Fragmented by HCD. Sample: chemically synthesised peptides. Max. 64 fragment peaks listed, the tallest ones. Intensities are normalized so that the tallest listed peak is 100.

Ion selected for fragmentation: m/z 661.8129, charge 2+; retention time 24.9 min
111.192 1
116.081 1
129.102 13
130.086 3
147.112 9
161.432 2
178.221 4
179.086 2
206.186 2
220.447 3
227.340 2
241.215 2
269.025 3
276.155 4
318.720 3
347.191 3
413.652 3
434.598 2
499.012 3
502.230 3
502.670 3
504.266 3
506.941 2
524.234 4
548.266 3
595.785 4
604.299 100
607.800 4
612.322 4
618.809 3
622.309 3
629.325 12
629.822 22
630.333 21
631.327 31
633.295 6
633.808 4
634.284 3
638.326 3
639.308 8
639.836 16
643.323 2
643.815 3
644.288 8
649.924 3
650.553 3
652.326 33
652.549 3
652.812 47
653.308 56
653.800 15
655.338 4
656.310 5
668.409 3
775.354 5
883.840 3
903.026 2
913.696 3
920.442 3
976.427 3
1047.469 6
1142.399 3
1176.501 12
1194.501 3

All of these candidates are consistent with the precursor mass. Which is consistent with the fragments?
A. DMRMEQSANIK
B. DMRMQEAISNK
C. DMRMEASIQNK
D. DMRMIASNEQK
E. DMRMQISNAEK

(E)
Matched ions (b and y): 4 for A, 4 for B, 4 for C, 4 for D and 11 for E.

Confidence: almost certain
Fragment assignments: 129.102 (y1-H2O), 130.086 (y1-NH3), 147.112 (y1), 276.155 (y2), 347.191 (y3), 524.234 (b9^2), 548.266 (y5), 595.785 (y10-NH3^2), 604.299 (y10^2), 652.812 (prec-H2O^2), 653.308 (prec-NH3^2), 775.354 (b6), 920.442 (y8), 976.427 (b8), 1047.469 (b9), 1176.501 (b10)